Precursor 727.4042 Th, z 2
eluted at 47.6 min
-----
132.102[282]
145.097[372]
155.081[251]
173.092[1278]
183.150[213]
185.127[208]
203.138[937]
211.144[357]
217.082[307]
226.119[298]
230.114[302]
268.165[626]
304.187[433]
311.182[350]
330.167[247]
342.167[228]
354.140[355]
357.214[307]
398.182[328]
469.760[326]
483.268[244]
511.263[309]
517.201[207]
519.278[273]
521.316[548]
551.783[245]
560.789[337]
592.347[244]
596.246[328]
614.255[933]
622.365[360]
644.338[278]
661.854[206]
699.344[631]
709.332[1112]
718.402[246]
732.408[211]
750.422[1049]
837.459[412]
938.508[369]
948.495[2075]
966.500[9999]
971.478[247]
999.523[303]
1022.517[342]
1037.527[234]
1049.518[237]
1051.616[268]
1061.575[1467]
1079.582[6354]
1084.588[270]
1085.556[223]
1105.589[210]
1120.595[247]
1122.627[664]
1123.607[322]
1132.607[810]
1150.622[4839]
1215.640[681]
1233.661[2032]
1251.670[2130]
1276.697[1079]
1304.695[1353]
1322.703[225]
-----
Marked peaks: 966.500: b9; 1079.582: b10; 1150.622: b11; 1251.670: b12; 948.495: b9-H2O; 1233.661: b12-H2O; 1061.575: b10-H2O; 1304.695: b13-H2O; 173.092: int(AT); 750.422: b7; 203.138: y2; 1132.607: b11-H2O; 1122.627: a11; 521.316: b5; 304.187: y3; 837.459: b8; 145.097: int(AT-CO); 938.508: a9; 622.365: b6; 211.144: int(PI); 311.182: b3; 357.214: y4-H2O; 217.082: int(SE); 230.114: int(TQ); 132.102: y1; 155.081: b2; 330.167: int(SEL); 718.402: parent-H2O 2+; 1322.703: b13; 183.150: int(PI-CO); 732.408: b7-H2O; 185.127: y2-H2O; 661.854: b13 2+
Suggested sequence: GPRPITQSELATAL
Certainty: very high
PTMs: none; Calculated mass: 1452.7936 Da; Precursor error: +0.1 ppm; Source protein: Ubiquitin-like protein 7 (UBL7, Q96S82); Observed mass: 1452.794 Da

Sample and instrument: Biological source: Homo sapiens. Experimental condition: strain: C1R.B*07:02; material: B-lymphoblastoid cells; genotype: transfected with HLA-B*07:02; treatment: uninfected; extract: HLA class I peptides immunopurified with W6/32 antibody; fraction: pool 9. The analysis was done without digesting the sample with a protease. Which instrument? Q Exactive.